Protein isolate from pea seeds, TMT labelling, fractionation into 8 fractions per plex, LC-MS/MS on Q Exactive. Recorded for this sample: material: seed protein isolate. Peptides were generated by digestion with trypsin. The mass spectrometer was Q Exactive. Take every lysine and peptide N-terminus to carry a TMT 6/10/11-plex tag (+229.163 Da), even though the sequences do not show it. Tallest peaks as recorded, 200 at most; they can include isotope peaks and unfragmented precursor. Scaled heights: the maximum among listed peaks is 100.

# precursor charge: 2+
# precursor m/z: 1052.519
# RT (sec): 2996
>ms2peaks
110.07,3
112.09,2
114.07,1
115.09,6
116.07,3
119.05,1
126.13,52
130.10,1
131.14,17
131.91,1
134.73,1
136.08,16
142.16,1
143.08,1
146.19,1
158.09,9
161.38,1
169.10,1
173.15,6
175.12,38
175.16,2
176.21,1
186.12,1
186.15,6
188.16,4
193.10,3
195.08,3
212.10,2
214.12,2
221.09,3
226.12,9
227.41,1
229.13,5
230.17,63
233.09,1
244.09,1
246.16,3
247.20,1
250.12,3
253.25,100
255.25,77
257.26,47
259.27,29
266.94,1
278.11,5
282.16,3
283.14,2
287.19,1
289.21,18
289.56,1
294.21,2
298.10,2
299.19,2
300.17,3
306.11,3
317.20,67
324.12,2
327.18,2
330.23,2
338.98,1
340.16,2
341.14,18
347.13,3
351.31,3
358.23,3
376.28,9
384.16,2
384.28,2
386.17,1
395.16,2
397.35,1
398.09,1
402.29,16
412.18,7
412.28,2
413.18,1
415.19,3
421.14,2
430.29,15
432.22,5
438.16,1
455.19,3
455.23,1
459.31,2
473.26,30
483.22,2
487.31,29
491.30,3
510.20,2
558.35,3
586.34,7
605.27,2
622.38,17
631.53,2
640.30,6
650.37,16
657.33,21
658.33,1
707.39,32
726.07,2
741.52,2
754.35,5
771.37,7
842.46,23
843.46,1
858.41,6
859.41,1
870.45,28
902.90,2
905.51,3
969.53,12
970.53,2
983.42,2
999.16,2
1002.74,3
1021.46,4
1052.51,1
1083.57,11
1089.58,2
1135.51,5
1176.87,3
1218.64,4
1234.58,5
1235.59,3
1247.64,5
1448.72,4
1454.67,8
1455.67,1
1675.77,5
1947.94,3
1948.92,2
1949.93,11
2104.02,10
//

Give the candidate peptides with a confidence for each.
SLGYGYVNYSNPQDAAR
ID confidence: high, 99%

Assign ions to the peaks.
112.09: imm R-NH3 | 126.13: reporter | 131.14: reporter | 136.08: imm Y | 158.09: y(1)-NH3 | 175.12: y(1) | 229.13: y(2)-NH3 | 230.17: tag ion | 246.16: y(2) | 278.11: internal-GYG | 289.21: a(1) | 300.17: y(3)-NH3 | 340.16: internal-NPQ | 341.14: internal-PQD | 384.16: internal-YGY | 386.17: internal-QDAA | 402.29: a(2) | 412.18: internal-PQDA | 412.28: b(2)-H2O | 415.19: y(4)-NH3 | 430.29: b(2) | 432.22: y(4) | 455.19: internal-NPQD | 459.31: a(3) | 483.22: internal-PQDAA | 487.31: b(3) | 622.38: a(4) | 640.30: y(6)-NH3 | 650.37: b(4) | 657.33: y(6) | 658.33: y(6) M+1 | 707.39: b(5) | 754.35: y(7)-NH3 | 771.37: y(7) | 842.46: a(6) | 843.46: a(6) M+1 | 858.41: y(8) | 859.41: y(8) M+1 | 870.45: b(6) | 969.53: b(7) | 970.53: b(7) M+1 | 1021.46: y(9) | 1052.51: parent++ | 1083.57: b(8) | 1135.51: y(10) | 1234.58: y(11) | 1235.59: y(11) M+1 | 1454.67: y(13) | 1455.67: y(13) M+1 | 2104.02: parent

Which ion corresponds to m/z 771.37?
m/z 771.37 is identified as y(7), representing the last 7 residues (NPQDAAR), charge 1+.